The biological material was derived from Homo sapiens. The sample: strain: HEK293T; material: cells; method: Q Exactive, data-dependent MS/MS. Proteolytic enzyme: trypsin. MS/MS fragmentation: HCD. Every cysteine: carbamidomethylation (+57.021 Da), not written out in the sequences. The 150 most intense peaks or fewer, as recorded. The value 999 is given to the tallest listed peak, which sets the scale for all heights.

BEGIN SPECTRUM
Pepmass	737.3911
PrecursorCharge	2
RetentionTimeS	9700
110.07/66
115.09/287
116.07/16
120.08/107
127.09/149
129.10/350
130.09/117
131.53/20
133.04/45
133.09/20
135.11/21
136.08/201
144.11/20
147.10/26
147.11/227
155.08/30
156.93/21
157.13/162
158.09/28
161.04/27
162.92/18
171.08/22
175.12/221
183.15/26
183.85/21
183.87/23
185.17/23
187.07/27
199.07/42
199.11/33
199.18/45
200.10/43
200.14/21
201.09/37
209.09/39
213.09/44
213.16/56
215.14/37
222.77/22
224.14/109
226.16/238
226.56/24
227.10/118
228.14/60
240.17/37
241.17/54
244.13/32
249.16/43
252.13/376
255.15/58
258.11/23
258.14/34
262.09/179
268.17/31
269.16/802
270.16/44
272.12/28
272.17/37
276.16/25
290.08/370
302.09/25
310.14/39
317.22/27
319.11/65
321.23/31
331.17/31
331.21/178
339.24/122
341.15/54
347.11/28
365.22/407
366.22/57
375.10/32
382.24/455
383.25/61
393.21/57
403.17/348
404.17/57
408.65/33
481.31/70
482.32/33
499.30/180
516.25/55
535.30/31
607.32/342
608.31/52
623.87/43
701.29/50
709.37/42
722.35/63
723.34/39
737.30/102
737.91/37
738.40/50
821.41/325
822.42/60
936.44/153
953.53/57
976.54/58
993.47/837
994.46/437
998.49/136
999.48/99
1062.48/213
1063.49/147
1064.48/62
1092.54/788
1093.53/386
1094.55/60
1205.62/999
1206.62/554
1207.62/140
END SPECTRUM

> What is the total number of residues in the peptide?
The peptide is 13 residues long.

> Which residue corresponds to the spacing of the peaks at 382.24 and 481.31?
For a gap of 99.07, the match is valine (V), with residue mass 99.07.

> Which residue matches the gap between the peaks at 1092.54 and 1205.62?
The gap comes to 113.08. The residue that fits is leucine or isoleucine (L/I), residue mass 113.08.

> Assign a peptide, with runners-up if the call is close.
[Carbamyl]-PKLVGDVDFEGVR
Assignment confidence: 99%

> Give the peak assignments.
[(120.08, "F immonium"), (158.09, "y1-NH3"), (175.12, "y1"), (185.17, "internal LV-CO"), (187.07, "internal EG"), (213.16, "internal LV"), (241.17, "a2"), (252.13, "b2-NH3"), (269.16, "b2"), (270.16, "b2 iso1"), (331.21, "y3"), (365.22, "b3-NH3"), (366.22, "b3-NH3 iso1"), (382.24, "b3"), (383.25, "b3 iso1"), (481.31, "b4"), (482.32, "b4 iso1"), (607.32, "y5"), (722.35, "y6"), (821.41, "y7"), (822.42, "y7 iso1"), (936.44, "y8"), (993.47, "y9"), (994.46, "y9 iso1"), (1092.54, "y10"), (1093.53, "y10 iso1"), (1094.55, "y10 iso2"), (1205.62, "y11"), (1206.62, "y11 iso1"), (1207.62, "y11 iso2")]

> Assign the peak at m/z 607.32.
m/z 607.32, ion y5, the last 5 residues (FEGVR), charge 1+.